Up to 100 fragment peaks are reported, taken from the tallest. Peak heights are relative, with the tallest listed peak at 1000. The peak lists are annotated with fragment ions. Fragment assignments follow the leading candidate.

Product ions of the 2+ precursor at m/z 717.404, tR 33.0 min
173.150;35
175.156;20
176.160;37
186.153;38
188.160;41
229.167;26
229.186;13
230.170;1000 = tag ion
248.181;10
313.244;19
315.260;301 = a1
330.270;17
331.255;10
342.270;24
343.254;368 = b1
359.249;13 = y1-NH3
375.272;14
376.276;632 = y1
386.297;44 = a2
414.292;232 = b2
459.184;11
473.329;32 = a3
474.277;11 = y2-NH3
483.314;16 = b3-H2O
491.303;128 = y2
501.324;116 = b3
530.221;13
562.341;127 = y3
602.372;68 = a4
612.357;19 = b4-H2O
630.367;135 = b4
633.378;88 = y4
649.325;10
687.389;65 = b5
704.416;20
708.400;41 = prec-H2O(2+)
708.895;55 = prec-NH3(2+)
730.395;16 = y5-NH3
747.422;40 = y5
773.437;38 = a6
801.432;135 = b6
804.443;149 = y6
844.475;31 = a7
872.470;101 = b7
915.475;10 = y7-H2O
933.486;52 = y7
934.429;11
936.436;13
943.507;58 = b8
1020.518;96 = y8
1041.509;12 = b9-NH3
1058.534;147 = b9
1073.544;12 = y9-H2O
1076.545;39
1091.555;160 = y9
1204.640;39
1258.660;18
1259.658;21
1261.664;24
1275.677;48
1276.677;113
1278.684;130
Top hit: [TMT6plex]-IASEGNAADK[TMT6plex], probability 99%
Cleavages seen: 9 of 9; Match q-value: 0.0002; From protein: Muscle-specific protein 300 kDa (Msp300, M9MRD1); Protein positions: 7410-7419; Organism: Drosophila melanogaster; Precursor neutral mass: 1432.793 Da; Residues the ladder does not order: none

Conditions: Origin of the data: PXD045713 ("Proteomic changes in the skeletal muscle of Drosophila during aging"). Organism of origin: Drosophila melanogaster. Recorded for this sample: run type: fraction series; strain: w1118; material: thorax (skeletal muscle), male; mixed conditions: age 1 week and 8 weeks; fraction: 10. Peptides were produced with trypsin as the protease. These are HCD spectra acquired on Orbitrap Fusion.